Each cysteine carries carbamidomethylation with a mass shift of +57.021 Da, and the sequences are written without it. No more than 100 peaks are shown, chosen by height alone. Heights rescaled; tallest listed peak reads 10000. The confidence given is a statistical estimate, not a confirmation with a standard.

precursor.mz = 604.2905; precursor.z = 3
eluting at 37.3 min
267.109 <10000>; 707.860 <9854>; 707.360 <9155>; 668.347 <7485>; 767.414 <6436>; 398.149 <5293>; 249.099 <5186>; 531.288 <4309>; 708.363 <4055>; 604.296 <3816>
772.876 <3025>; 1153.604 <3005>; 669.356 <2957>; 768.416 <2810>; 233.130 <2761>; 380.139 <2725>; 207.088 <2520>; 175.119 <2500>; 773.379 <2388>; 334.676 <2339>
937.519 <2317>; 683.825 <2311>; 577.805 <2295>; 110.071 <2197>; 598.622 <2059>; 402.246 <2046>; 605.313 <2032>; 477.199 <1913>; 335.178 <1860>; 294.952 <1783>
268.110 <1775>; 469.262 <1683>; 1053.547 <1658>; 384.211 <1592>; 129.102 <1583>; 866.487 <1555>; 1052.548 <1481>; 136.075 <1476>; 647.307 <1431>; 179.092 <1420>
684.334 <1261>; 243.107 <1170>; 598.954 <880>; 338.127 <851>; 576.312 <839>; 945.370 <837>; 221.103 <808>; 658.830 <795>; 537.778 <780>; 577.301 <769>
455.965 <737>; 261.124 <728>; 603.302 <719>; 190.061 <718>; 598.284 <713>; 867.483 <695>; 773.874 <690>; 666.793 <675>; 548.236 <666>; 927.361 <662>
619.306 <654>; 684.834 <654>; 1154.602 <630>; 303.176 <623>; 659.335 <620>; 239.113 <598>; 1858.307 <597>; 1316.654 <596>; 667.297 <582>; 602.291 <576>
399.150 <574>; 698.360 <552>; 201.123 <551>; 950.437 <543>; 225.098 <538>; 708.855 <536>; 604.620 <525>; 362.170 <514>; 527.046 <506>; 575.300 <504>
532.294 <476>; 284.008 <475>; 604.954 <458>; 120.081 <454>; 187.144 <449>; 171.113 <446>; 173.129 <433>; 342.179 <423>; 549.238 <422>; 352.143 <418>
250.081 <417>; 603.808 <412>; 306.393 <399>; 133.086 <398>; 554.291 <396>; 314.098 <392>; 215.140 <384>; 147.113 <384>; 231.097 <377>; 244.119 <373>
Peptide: [Acetyl]-SHMPYTDAVVHEVQR
Match probability: 99%
Modified residues: acetylation on the N-terminus | Formula: C78H119N23O25S | Theoretical neutral mass: 1809.8468 Da | Explained intensity: 73% | Bond coverage: 13 of 14 | Taxon: Homo sapiens
Fragment matches:
mz,ion
267.109,b2
707.860,y12(2+)+i
707.360,y12(2+)
668.347,y5
767.414,y6
398.149,b3
249.099,b2-H2O
531.288,y4
708.363,y12(2+)+2i
772.876,y13(2+)
1153.604,y10
669.356,y5+i
768.416,y6+i
233.130,internal PY-CO
380.139,b3-H2O
175.119,y1
773.379,y13(2+)+i
334.676,y5(2+)
937.519,y8
110.071,immonium H
402.246,y3
477.199,internal PYTD
335.178,y5(2+)+i
268.110,b2+i
469.262,y8(2+)
1053.547,y9+i
384.211,y6(2+)
866.487,y7
1052.548,y9
136.075,immonium Y
647.307,internal PYTDAV
945.370,b8
658.830,y11(2+)
577.301,y10(2+)
261.124,internal PY
598.284,precursor-H2O(3+)
867.483,y7+i
548.236,internal PYTDA
927.361,b8-H2O
1154.602,y10+i
303.176,y2
659.335,y11(2+)+i
239.113,a2
1316.654,y11
399.150,b3+i
698.360,y12-H2O(2+)
362.170,internal PYT
532.294,y4+i
171.113,internal AV
549.238,internal PYTDA+i

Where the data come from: Origin (species): Homo sapiens. The peptides result from digestion with trypsin. Fragmentation by HCD.